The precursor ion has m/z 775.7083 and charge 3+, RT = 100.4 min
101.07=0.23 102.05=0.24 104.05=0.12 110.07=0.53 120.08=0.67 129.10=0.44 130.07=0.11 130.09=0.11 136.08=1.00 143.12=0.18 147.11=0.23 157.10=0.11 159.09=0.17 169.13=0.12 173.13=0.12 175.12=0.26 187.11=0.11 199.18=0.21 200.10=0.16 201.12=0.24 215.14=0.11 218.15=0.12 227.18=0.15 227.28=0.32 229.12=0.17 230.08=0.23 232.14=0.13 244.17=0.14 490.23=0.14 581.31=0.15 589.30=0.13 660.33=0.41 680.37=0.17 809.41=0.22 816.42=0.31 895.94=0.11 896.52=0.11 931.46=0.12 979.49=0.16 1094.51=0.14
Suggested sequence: DNYAAANFSEGHYLQVEVAAR
P(correct): 0.60
Other candidates: none
Explained peaks:
101.07 imm Q
102.05 imm E
110.07 imm H
120.08 imm F
136.08 imm Y
175.12 y1
230.08 b2
895.94 y16++
931.46 y17++
Another precursor seems to contribute: SHGVTVVEYEQDYGVAVEEGR (3+), giving y2 232.14, y4 490.23, b6 581.31, y5 589.30, y6 660.33, b7 680.37, b8 809.41, y8 816.42, y9 979.49, y10 1094.51

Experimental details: The proteins had been digested by trypsin. Which fragmentation method? HCD.